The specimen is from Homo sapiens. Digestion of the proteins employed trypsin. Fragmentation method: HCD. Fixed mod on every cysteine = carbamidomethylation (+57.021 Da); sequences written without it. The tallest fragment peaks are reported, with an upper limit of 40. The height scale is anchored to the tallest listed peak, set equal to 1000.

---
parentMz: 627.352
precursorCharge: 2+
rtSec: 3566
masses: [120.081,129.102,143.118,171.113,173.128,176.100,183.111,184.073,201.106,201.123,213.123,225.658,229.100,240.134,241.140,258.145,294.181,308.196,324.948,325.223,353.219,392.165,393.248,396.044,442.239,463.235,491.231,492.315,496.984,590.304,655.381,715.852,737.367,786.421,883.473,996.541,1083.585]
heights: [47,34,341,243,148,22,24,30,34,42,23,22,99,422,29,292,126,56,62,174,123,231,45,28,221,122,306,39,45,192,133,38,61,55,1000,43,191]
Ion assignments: 294.181 y2+ +FK, 393.248 y3+ +V, 492.315 y4+ +V, 655.381 y5+ +Y, 786.421 y6+ +M, 883.473 y7+ +P, 442.239 y7++, 1083.585 y9+ +SL, 171.113 b2+ +GL, 258.145 b3+ +S, 129.102 y1-H2O+, 240.134 b3-H2O+, 353.219 b4-H2O+, 143.118 a2+, 173.128 int(LS-CO), 183.111 int(LS-H2O), 201.106 int(PM-CO), 201.123 int(LS), 229.100 int(PM), 392.165 int(PMY), 491.231 int(PMYV), 590.304 int(PMYVV), 737.367 int(PMYVVF), 120.081 F immonium
Candidate: GLSLPMYVVFK (confidence 99%)
Precursor neutral mass: 1252.689 Da